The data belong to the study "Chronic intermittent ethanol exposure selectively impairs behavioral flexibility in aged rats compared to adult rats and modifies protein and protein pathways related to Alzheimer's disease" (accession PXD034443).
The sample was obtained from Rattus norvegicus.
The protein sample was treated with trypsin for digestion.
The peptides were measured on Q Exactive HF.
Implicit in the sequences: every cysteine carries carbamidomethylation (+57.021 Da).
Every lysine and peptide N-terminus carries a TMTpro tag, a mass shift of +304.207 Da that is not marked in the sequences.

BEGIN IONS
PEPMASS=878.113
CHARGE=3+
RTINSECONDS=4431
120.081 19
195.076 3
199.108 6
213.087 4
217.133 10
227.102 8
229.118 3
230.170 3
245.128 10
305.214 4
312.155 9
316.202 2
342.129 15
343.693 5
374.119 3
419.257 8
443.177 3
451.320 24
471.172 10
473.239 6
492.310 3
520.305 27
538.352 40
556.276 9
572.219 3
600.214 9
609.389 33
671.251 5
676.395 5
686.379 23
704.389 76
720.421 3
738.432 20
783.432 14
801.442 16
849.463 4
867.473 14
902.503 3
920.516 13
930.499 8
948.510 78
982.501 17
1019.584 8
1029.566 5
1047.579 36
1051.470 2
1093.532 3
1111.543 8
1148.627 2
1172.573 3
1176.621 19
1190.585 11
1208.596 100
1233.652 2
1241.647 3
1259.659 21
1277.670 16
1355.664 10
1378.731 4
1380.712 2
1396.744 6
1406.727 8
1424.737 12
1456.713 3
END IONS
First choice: NTPSPFVETFPEDEEASK
Certainty: 99%
Modifications: only the fixed ones; Calculated monoisotopic mass: 2631.3201 Da; Explained intensity: 94%; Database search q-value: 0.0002; Source protein: Glutamate--cysteine ligase catalytic subunit (Gclc, P19468); Residues: 212-229; Order not fixed by the main ion series: P3-S4
What each peak is: 120.081: imm(F), 199.108: internal TP, 217.133: internal PF-CO, 227.102: internal PE, 229.118: internal VE, 245.128: internal PF, 305.214: tag ion, 342.129: internal PED, 374.119: internal EDE, 419.257: b1+, 451.320: y1+, 471.172: internal PEDE, 473.239: internal PFVE, 492.310: a2+, 520.305: b2+, 538.352: y2+, 556.276: y7++, 600.214: internal PEDEE, 609.389: y3+, 671.251: internal PEDEEA, 676.395: a4+, 686.379: b4-H2O+, 704.389: b4+, 720.421: y4-H2O+, 738.432: y4+, 783.432: b5-H2O+, 801.442: b5+, 849.463: y5-H2O+, 867.473: y5+, 920.516: a6+, 930.499: b6-H2O+, 948.510: b6+, 982.501: y6+, 1019.584: a7+, 1029.566: b7-H2O+, 1047.579: b7+, 1093.532: y7-H2O+, 1111.543: y7+, 1148.627: a8+, 1176.621: b8+, 1190.585: y8-H2O+, 1208.596: y8+, 1259.659: b9-H2O+, 1277.670: b9+, 1355.664: y9+, 1396.744: a10+, 1406.727: b10-H2O+, 1424.737: b10+, 1456.713: y10+